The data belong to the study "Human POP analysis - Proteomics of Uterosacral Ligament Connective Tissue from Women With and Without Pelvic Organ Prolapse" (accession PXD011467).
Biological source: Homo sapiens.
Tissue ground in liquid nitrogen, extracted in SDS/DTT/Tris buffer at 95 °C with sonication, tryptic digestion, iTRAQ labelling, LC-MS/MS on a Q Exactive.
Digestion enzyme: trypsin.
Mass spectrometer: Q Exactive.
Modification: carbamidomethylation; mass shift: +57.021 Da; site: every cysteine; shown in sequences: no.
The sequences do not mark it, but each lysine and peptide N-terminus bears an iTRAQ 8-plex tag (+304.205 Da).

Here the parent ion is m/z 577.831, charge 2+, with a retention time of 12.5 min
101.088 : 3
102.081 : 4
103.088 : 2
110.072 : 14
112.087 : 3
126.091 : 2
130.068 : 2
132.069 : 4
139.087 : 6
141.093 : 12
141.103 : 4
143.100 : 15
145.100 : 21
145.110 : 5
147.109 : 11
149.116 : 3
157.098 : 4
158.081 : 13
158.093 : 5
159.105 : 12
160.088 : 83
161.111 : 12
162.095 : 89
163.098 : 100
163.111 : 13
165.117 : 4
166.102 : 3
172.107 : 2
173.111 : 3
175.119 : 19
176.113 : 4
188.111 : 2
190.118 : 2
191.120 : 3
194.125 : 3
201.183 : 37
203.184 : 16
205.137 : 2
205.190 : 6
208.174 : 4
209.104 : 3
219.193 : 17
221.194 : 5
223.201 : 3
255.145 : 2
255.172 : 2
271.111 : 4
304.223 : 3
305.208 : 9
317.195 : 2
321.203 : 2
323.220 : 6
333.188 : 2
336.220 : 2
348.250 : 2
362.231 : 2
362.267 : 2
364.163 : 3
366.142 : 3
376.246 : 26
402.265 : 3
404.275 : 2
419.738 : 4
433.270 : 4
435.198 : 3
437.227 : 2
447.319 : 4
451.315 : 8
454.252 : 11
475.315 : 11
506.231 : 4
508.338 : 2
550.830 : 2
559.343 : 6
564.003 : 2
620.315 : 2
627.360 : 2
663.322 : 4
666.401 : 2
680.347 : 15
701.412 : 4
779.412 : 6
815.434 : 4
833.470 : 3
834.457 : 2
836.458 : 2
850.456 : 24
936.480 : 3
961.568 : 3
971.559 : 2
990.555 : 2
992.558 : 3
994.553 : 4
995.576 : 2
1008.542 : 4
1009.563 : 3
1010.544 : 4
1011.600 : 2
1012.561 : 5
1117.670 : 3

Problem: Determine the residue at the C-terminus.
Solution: R, arginine.

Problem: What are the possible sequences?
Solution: {"AVPEHAAR": 0.95}

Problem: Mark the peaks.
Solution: 110.072 (imm(H)), 112.087 (imm(R-NH3)), 158.093 (y1-NH3), 175.119 (y1), 317.195 (y3), 348.250 (a1), 376.246 (b1), 419.738 (b5++), 437.227 (y4-NH3), 447.319 (a2), 454.252 (y4), 475.315 (b2), 663.322 (y6-NH3), 680.347 (y6), 701.412 (b4), 779.412 (y7)

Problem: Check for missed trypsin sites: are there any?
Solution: It has none.